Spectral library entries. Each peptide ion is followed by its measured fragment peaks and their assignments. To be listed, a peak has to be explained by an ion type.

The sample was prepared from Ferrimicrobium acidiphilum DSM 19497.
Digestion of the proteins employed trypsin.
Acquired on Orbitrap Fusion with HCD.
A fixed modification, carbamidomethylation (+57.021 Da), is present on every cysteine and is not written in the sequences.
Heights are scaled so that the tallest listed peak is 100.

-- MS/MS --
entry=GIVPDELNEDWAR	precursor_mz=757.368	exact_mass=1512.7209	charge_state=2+
|m/z|intensity|label|
|---|---|---|
|143.118|14|a2|
|171.113|25|b2|
|213.089|10|internal-PD|
|342.132|11|internal-PDE|
|432.239|15|y3|
|622.786|72|y10^2+|
|676.308|15|y5|
|790.352|21|y6|
|903.427|14|y7|
|1032.484|26|y8|
|1147.502|26|y9|
|1244.560|100|y10|
Confidence: confident, 99%

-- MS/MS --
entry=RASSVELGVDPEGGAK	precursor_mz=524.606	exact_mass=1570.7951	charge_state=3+
|m/z|intensity|label|
|---|---|---|
|157.097|3|internal-GV|
|171.114|1|internal-LG|
|187.109|1|internal-SV|
|215.102|2|internal-VD|
|251.144|1|b5^2+|
|272.124|4|internal-GVD|
|279.648|9|y6^2+|
|315.665|2|b6^2+|
|332.194|6|y4|
|337.162|4|y7^2+|
|372.207|5|b7^2+|
|384.197|3|b4-18|
|385.207|4|internal-LGVD|
|400.718|8|b8^2+|
|402.210|7|b4|
|412.182|3|internal-PEGGA|
|461.235|3|y5|
|471.749|5|y10^2+|
|473.283|5|a5|
|501.279|24|b5|
|518.603|1|precursor-18^3+|
|558.289|70|y6|
|602.327|7|a6|
|630.322|100|b6|
|655.311|2|y7-18|
|673.317|52|y7|
|715.409|4|a7|
|743.405|18|b7|
|772.388|16|y8|
|782.419|3|b8-18|
|800.428|54|b8|
|812.380|1|y9-17|
|829.407|61|y9|
|899.492|3|b9|
|942.491|12|y10|
|1014.517|4|b10|
Confidence: confident, 99%